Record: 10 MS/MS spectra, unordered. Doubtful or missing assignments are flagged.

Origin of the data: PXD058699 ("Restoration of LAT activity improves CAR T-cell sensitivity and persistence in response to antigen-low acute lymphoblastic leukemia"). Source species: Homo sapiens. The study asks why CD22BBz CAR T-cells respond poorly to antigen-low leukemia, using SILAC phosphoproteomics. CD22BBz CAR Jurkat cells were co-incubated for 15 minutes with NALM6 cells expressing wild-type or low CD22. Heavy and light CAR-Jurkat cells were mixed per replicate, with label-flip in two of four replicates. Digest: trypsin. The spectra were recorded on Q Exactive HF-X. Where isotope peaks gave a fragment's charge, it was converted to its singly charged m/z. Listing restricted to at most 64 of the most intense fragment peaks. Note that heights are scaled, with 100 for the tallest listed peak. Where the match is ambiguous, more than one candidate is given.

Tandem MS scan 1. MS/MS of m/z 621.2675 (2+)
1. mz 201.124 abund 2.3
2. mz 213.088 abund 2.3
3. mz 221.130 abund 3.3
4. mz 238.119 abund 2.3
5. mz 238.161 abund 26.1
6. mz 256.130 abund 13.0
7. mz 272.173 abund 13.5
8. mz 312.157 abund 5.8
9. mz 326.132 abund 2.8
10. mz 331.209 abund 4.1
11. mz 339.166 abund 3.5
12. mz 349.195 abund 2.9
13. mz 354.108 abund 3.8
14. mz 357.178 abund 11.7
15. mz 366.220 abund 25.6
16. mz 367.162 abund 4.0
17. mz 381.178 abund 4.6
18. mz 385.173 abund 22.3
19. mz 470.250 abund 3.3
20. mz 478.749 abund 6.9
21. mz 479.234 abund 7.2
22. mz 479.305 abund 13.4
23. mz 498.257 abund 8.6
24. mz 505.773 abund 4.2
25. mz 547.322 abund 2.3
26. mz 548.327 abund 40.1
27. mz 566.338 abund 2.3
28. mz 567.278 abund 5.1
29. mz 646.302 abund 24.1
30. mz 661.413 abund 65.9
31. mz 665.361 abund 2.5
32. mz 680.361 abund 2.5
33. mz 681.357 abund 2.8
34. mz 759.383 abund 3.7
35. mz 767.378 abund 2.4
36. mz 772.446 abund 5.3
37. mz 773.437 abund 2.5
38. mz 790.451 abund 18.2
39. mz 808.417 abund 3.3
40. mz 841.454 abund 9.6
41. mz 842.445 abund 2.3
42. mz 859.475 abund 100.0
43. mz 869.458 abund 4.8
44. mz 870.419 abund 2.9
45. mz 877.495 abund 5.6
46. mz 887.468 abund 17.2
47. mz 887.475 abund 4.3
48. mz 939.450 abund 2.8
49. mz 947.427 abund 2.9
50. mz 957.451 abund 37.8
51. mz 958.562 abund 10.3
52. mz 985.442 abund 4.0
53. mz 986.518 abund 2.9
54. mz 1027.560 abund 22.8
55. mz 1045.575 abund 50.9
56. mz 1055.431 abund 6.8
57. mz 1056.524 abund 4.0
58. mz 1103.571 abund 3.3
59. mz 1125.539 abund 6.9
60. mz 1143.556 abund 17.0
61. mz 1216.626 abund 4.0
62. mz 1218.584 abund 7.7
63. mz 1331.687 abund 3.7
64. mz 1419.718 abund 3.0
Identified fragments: y2 +GR(+6) at 238.16 | y3 +Q at 366.22 | y4 +L at 479.31 | y5 +S(ph) at 646.30 | y6 +L at 759.38 | y8 +S(ph)E at 1055.43 | b3 +SVS(ph) at 354.11 | y2-NH3 at 221.13 | y3-NH3 at 349.20 | y5-H3PO4 at 548.33 | y6-H3PO4 at 661.41 | y6-H3PO4(2+) at 331.21 | y7-H3PO4 at 790.45 | y7-H2O at 870.42 | y8-H3PO4 at 957.45 | y8-H3PO4(2+) at 479.23 | y9-H3PO4 at 1056.52 | b3-H3PO4 at 256.13 | b4-H3PO4 at 385.17 | b5-H3PO4 at 498.26
First choice: SVS(ph)ELS(ph)LQGR(+6) 98%
Mods: phosphorylation on S3, phosphorylation on S6 and a heavy SILAC label on R10 | Cleavages seen: 7 of 9 | Neutral mass: 1240.520 Da | Order not fixed by the main ion series: S1-V2, G9-R10

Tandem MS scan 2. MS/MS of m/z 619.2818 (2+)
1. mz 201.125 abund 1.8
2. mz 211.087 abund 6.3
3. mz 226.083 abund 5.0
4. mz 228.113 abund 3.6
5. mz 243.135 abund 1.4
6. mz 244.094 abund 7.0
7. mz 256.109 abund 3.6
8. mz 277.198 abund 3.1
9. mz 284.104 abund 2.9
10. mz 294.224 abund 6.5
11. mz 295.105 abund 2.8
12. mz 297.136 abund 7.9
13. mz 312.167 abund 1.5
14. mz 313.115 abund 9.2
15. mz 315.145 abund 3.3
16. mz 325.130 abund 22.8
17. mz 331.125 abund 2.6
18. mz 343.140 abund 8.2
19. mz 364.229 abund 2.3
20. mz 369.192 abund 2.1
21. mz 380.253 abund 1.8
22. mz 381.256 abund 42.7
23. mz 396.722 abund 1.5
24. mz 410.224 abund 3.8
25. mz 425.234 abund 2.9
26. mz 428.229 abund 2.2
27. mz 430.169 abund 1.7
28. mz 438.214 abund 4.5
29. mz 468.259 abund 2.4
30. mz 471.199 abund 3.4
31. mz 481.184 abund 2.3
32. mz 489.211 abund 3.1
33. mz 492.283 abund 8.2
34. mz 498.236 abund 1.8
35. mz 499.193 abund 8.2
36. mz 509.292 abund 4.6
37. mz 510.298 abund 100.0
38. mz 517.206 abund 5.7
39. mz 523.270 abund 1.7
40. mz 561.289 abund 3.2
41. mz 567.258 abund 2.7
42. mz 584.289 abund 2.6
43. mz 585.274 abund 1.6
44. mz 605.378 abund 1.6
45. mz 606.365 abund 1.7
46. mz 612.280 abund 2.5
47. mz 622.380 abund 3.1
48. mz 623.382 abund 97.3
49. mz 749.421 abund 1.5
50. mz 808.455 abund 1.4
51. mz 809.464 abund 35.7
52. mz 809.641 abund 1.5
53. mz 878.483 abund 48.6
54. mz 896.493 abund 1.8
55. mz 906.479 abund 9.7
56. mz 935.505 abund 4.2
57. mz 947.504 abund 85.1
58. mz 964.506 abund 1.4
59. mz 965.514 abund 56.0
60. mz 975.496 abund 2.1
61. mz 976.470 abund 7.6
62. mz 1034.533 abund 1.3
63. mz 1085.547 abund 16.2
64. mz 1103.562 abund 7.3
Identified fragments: y2 +LR(+6) at 294.22 | y3 +S at 381.26 | y4 +E at 510.30 | y5 +I at 623.38 | y6 +W at 809.46 | y7 +S(ph) at 976.47 | y2-NH3 at 277.20 | y3-NH3 at 364.23 | y4-H2O at 492.28 | y5-H2O at 605.38 | y6-NH3(2+) at 396.72 | y7-H3PO4 at 878.48 | y8-H3PO4 at 965.51 | y9-NH3(2+) at 567.26 | b3-H2O at 244.09 | b4-H3PO4 at 331.13 | b5-H3PO4 at 517.21 | int SL at 201.13 | int IE at 243.14
First choice: SSSS(ph)WIESLR(+6) 85% or SSS(ph)SWIESLR(+6) 10%
Mods: phosphorylation on S4 and a heavy SILAC label on R10 | Cleavages seen: 6 of 9 | Neutral mass: 1236.549 Da | Order not fixed by the main ion series: L9-R10

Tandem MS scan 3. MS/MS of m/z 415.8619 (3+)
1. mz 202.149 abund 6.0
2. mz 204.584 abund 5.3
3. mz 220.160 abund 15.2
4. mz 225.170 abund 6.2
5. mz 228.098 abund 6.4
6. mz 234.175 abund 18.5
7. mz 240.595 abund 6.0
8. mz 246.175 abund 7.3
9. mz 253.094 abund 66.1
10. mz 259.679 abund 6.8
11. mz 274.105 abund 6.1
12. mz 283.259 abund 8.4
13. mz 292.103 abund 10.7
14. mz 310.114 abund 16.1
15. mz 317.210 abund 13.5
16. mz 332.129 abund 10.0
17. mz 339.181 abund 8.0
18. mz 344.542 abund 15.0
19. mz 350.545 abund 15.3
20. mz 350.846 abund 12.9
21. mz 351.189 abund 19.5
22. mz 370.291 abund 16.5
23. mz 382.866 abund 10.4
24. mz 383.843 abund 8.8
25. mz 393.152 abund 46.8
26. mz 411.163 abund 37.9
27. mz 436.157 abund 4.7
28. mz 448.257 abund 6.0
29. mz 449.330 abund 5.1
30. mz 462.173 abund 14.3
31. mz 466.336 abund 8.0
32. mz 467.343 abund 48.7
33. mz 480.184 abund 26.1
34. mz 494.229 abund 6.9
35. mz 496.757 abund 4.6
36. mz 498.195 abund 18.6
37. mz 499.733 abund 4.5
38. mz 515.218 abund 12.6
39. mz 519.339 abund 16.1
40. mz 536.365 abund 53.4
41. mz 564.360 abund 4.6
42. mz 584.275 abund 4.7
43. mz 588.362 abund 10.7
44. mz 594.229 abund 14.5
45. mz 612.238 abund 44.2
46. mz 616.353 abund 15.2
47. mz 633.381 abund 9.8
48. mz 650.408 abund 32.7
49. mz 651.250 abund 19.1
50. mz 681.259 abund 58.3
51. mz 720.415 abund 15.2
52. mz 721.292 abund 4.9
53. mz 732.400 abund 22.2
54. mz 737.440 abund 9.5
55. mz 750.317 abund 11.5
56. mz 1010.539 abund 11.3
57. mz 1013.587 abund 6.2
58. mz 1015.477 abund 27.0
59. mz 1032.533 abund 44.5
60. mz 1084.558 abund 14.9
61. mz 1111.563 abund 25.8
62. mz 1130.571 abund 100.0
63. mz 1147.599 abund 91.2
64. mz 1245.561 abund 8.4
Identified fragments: y2 +K(+4)K(+4) at 283.26 | y3 +S at 370.29 | y4 +P at 467.34 | y4(2+) at 234.18 | b2 +HD at 253.09 | b3 +G at 310.11 | b4 +T at 411.16 | b5 +S at 498.20 | b6 +N at 612.24 | y4-H2O at 449.33 | y4-H2O(2+) at 225.17 | y5-H3PO4 at 536.37 | y6-H3PO4 at 650.41 | y7-H3PO4 at 737.44 | y9-H3PO4(2+) at 448.26 | y10-H3PO4 at 1010.54 | b3-H2O at 292.10 | b4-H2O at 393.15 | b5-H2O at 480.18 | b5-H2O(2+) at 240.60 | b6-H2O at 594.23 | b7-H3PO4 at 681.26 | int SK(+4)-H2O at 202.15 | int SK(+4) at 220.16 | int DGT at 274.11 | int PSK(+4) at 317.21
First choice: HDGTSNS(ph)PSK(+4)K(+4) 99%
Mods: phosphorylation on S7, a SILAC label on K10 and a SILAC label on K11 | Cleavages seen: 8 of 10 | Neutral mass: 1244.564 Da | Order not fixed by the main ion series: H1-D2

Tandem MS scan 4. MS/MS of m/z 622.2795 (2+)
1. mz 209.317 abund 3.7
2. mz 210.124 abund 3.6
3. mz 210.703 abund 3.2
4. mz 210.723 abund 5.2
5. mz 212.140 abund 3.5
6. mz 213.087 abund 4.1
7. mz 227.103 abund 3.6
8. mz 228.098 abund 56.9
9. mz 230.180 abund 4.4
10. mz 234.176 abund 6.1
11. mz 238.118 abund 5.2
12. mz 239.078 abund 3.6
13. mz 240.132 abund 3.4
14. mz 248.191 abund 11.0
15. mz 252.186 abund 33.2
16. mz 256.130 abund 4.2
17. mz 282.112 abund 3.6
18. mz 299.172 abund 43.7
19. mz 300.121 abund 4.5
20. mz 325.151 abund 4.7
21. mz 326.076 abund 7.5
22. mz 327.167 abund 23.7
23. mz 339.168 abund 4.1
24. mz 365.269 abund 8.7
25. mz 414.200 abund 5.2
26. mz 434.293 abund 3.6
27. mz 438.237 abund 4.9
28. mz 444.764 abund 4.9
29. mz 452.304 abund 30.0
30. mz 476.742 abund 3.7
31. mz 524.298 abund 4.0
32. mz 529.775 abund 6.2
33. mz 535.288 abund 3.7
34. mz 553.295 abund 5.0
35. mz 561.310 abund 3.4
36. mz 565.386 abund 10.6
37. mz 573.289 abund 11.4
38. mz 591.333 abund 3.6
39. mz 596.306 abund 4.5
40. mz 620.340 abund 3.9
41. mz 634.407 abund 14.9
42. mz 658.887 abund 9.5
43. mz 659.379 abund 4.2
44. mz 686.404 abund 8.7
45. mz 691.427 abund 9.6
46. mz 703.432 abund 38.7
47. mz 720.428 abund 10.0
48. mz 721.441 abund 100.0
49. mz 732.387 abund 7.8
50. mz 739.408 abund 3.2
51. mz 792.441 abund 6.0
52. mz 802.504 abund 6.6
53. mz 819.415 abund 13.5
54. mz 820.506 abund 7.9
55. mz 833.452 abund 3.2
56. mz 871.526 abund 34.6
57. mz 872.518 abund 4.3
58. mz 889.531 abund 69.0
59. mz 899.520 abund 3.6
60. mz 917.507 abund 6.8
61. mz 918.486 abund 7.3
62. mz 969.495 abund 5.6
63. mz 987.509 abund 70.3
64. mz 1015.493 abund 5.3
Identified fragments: y2 +TK(+4) at 252.19 | y3 +L at 365.27 | y4 +S at 452.30 | y5 +I at 565.39 | y6 +S(ph) at 732.39 | y7 +S at 819.42 | y8 +V at 918.49 | b3 +SAS(ph) at 326.08 | y2-H2O at 234.18 | y4-H2O at 434.29 | y6-H3PO4 at 634.41 | y7-H3PO4 at 721.44 | y8-H3PO4 at 820.51 | y9-H3PO4 at 987.51 | y10-H3PO4(2+) at 529.78 | b3-H3PO4 at 228.10 | b4-H3PO4 at 327.17 | b5-H3PO4 at 414.20 | p-H3PO4(2+) at 573.29
First choice: SAS(ph)VSS(ph)ISLTK(+4) 90% or S(ph)ASVSS(ph)ISLTK(+4) 5%
Mods: phosphorylation on S3, phosphorylation on S6 and a SILAC label on K11 | Cleavages seen: 7 of 10 | Neutral mass: 1242.544 Da | Order not fixed by the main ion series: S1-S3, T10-K11

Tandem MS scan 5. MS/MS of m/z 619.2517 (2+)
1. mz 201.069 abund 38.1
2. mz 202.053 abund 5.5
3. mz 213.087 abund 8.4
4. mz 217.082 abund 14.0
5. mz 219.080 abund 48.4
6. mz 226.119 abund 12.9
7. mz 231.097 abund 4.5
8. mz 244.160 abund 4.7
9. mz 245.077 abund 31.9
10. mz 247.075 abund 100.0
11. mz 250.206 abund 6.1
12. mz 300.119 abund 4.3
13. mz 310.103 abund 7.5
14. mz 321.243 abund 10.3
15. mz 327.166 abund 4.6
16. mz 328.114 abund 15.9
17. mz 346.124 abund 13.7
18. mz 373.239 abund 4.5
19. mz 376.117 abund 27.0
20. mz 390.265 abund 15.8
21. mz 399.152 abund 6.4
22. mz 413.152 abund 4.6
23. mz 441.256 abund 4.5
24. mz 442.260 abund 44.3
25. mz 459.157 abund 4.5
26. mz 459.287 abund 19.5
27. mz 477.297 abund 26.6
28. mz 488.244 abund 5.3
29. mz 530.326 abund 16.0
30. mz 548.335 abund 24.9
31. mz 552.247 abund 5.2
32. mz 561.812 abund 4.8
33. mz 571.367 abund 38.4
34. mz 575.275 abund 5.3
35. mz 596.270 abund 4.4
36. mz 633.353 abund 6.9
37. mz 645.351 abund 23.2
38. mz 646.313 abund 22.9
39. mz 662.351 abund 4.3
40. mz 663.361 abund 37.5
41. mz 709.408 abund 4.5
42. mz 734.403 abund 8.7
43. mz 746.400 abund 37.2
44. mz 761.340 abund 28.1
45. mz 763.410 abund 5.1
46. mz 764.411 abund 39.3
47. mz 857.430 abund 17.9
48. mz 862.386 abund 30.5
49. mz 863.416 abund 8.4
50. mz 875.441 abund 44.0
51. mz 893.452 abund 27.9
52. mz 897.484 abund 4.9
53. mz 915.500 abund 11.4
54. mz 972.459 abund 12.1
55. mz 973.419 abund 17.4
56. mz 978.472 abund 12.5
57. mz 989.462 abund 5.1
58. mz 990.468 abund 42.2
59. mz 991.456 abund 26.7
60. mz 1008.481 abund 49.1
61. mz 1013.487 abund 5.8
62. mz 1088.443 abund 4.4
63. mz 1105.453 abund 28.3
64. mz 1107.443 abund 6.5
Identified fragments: y2 +VK(+4) at 250.21 | y3 +A at 321.24 | y4 +S(ph) at 488.24 | y5 +S at 575.28 | y6 +A at 646.31 | y7 +D at 761.34 | y8 +T at 862.39 | b2 +MD at 247.08 | b3 +E at 376.12 | y4-H3PO4 at 390.27 | y5-H3PO4 at 477.30 | y6-H3PO4 at 548.34 | y7-H3PO4 at 663.36 | y8-H3PO4 at 764.41 | y9-H3PO4 at 893.45 | y9-H2O at 973.42 | y10-H3PO4 at 1008.48 | y10-H2O at 1088.44 | b4-H2O at 459.16 | a2 at 219.08 | int ET-H2O at 213.09 | int TD at 217.08 | int ET at 231.10 | int DE at 245.08 | int DET-H2O at 328.11 | int DET at 346.12
First choice: MDETDASS(ph)AVK(+4) 95%
Mods: phosphorylation on S8 and a SILAC label on K11 | Cleavages seen: 8 of 10 | Neutral mass: 1236.489 Da | Order not fixed by the main ion series: M1-D2, V10-K11

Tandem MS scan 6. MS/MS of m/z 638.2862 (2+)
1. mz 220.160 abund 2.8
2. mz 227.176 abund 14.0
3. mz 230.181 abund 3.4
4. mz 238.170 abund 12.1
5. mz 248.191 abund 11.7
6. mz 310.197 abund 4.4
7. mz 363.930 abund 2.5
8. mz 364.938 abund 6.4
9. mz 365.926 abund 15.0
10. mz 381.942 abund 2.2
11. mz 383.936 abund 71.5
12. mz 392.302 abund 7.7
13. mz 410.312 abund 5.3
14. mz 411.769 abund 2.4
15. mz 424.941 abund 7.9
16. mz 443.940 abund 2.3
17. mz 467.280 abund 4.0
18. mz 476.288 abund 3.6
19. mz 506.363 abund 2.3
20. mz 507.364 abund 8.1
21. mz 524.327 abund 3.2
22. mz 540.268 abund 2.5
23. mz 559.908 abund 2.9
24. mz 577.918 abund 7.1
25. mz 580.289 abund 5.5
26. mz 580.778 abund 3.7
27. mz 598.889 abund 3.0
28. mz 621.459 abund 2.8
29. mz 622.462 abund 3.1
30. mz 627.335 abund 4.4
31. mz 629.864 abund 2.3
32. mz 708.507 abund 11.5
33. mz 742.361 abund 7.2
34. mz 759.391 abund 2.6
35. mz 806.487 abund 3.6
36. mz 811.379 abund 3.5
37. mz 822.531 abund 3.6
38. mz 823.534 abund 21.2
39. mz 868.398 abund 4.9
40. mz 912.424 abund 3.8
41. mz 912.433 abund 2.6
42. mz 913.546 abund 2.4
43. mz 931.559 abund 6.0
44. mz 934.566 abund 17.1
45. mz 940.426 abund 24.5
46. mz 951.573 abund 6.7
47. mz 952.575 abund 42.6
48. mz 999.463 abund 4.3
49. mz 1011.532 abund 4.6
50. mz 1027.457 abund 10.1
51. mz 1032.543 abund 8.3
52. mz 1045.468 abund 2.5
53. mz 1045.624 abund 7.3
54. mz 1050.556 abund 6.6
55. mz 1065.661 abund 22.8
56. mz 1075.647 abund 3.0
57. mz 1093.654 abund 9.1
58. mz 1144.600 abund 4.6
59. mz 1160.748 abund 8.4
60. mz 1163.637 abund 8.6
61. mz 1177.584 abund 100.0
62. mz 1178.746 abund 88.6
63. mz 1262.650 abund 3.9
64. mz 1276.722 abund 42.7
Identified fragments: y2 +SK(+4) at 238.17 | b2 +R(+6)F at 310.20 | b5 +PGY at 627.34 | b6 +D at 742.36 | y2-H2O at 220.16 | y8-H3PO4 at 868.40 | b7-H3PO4 at 811.38 | b8-H3PO4 at 940.43 | b9-H3PO4 at 1027.46
First choice: R(+6)FPGYDS(ph)ESK(+4) 90%
Mods: a heavy SILAC label on R1, phosphorylation on S7 and a SILAC label on K10 | Cleavages seen: 4 of 9 | Neutral mass: 1274.558 Da | Order not fixed by the main ion series: R1-F2, P3-Y5, S7-E8, S9-K10

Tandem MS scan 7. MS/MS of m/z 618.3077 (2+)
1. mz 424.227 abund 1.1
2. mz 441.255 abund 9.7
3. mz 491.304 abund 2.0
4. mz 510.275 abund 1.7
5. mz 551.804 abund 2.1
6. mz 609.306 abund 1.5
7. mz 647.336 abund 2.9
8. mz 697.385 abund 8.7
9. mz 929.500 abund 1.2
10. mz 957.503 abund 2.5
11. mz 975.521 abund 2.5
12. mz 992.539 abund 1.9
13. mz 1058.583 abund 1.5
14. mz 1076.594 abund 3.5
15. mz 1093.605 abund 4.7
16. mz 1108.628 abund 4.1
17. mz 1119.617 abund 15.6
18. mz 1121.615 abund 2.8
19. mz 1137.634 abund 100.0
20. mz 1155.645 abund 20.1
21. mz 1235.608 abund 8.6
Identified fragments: y3 +PYR(+6) at 441.26 | b5 at 491.30 | y3-NH3 at 424.23 | y4-H3PO4 at 510.28 | y5-H3PO4 at 647.34 | b7-H3PO4 at 697.39 | b9-H3PO4 at 957.50 | p-H2O(2+) at 609.31 | p at 1235.61
First choice: GTLGR(+6)HS(ph)PYR(+6) 90%
Mods: a heavy SILAC label on R5, phosphorylation on S7 and a heavy SILAC label on R10 | Cleavages seen: 2 of 9 | Neutral mass: 1234.601 Da | Order not fixed by the main ion series: G1-R5, H6-S7, P8-R10

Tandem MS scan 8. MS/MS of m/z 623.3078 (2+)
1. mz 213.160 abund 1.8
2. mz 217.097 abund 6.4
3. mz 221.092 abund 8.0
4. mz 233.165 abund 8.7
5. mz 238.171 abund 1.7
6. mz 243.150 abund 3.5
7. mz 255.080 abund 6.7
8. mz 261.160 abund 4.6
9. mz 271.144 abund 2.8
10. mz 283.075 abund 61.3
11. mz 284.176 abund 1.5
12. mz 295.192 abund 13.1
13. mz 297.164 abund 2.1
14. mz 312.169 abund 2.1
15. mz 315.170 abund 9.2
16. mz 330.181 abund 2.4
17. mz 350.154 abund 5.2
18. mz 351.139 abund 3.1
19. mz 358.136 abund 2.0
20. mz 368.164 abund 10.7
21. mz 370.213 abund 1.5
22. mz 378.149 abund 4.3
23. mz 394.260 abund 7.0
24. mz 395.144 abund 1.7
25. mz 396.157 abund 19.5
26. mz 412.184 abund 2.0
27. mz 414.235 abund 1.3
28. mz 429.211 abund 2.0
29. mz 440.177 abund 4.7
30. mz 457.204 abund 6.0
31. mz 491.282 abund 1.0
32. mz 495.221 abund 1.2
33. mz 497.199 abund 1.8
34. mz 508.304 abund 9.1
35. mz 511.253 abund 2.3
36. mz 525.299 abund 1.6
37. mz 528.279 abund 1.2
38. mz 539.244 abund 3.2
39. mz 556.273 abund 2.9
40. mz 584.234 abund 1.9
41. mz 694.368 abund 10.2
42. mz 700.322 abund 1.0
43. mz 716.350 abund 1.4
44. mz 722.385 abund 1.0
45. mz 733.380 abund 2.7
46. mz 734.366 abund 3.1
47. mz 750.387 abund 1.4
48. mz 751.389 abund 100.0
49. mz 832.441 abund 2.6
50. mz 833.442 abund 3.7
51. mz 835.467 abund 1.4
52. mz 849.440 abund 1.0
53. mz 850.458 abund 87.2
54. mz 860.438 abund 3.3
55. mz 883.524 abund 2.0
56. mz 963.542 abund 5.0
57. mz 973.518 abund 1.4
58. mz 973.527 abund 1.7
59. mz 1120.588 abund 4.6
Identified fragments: y3 +LPS(ph) at 396.16 | y4 +V at 495.22 | b3 +SIN at 315.17 | b5 +IP at 525.30 | b7 +EP at 751.39 | b8 +V at 850.46 | b9 +L at 963.54 | y3-H2O at 378.15 | b7-H2O at 733.38 | b7-NH3 at 734.37 | b8-H2O at 832.44 | b8-NH3 at 833.44
First choice: SINIPEPVLPS(ph) 50%
Neutral mass: 1244.601 Da

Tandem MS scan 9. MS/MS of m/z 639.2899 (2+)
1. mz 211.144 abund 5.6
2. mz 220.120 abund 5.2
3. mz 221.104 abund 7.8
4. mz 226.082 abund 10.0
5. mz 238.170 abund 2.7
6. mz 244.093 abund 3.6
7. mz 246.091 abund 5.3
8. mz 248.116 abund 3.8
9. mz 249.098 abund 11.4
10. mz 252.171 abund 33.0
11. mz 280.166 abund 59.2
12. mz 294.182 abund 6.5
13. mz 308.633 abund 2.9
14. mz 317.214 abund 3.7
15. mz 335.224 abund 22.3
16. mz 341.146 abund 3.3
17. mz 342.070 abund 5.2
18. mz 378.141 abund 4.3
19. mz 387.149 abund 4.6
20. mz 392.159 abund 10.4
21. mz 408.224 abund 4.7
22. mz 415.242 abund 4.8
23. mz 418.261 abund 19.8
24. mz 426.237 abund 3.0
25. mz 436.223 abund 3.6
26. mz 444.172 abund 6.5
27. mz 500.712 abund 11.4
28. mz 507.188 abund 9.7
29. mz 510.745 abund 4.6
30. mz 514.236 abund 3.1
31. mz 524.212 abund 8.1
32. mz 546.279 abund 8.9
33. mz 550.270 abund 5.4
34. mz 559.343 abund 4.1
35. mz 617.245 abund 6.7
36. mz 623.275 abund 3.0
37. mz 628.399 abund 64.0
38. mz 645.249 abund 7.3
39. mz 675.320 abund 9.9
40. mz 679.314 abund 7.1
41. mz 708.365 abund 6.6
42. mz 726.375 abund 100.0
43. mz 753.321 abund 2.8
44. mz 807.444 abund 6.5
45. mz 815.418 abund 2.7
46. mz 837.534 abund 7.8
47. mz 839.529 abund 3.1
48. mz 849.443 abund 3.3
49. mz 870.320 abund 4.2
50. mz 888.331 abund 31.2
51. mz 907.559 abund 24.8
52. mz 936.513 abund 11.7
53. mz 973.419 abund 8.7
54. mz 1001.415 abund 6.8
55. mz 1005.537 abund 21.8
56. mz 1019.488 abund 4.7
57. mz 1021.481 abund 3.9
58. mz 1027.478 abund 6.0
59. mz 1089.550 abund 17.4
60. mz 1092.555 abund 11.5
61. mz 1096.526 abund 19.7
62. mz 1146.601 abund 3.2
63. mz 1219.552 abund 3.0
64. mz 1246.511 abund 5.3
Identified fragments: y2 +SK(+4) at 238.17 | y3 +P at 335.22 | y6 +PLT(ph) at 726.38 | y8 +PI at 936.51 | b3 +SSS(ph) at 342.07 | y3-H2O at 317.21 | y4-H3PO4 at 418.26 | y6-H3PO4 at 628.40 | y6-H2O at 708.37 | y9-H3PO4 at 1005.54 | b3-H3PO4 at 244.09 | b4-H3PO4 at 341.15 | int S(ph)PI at 378.14 | int PLT(ph) at 392.16
First choice: SSS(ph)PIPLT(ph)PSK(+4) 85% or SS(ph)SPIPLT(ph)PSK(+4) 10%
Mods: phosphorylation on S3, phosphorylation on T8 and a SILAC label on K11 | Cleavages seen: 4 of 10 | Neutral mass: 1276.565 Da | Order not fixed by the main ion series: S1-S3, P4-I5, P6-T8, S10-K11

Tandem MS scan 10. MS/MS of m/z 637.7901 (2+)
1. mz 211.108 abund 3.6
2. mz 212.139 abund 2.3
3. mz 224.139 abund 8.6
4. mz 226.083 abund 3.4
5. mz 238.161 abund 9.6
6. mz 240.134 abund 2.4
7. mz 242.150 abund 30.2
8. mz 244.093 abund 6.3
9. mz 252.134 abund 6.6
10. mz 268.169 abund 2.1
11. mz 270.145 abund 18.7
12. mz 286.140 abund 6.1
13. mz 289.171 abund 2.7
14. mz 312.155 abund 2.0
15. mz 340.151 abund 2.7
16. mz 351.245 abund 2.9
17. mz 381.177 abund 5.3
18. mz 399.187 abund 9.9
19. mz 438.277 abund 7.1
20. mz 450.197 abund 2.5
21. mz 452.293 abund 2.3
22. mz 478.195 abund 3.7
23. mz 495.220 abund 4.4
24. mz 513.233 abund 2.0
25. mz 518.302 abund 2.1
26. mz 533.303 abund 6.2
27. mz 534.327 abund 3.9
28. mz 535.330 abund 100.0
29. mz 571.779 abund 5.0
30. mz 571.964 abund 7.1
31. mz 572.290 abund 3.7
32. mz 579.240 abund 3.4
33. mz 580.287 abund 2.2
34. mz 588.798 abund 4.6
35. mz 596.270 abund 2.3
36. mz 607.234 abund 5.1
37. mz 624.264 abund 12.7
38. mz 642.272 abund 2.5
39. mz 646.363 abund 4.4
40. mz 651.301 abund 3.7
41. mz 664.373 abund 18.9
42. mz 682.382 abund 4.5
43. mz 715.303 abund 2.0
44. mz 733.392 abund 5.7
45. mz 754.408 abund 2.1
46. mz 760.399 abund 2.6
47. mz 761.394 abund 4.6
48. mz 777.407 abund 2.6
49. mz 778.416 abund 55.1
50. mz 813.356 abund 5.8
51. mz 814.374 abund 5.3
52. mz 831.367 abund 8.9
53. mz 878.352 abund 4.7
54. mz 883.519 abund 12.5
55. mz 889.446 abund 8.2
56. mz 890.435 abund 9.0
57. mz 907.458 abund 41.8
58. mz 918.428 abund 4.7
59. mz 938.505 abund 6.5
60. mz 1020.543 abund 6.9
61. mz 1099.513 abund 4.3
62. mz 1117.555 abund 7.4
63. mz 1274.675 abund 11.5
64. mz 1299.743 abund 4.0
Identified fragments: y2 +GR(+6) at 238.16 | y3 +L at 351.25 | y4 +S at 438.28 | y5 +P at 535.33 | y5(2+) at 268.17 | y6 +E at 664.37 | y7 +N at 778.42 | y8 +E at 907.46 | y9 +L at 1020.54 | y5-NH3 at 518.30 | y6-H2O at 646.36 | y7-H2O at 760.40 | y7-NH3 at 761.39 | y8-H2O at 889.45 | y8-NH3 at 890.44 | b3-H3PO4 at 270.15 | b4-H3PO4 at 399.19 | b5-H3PO4 at 513.23 | b6-H3PO4 at 642.27 | p-H3PO4(2+) at 588.80 | int EN-H2O at 226.08 | int EN at 244.09
First choice: S(ph)SLENEPSLGR(+6) 50% or SS(ph)LENEPSLGR(+6) 50%
Neutral mass: 1273.566 Da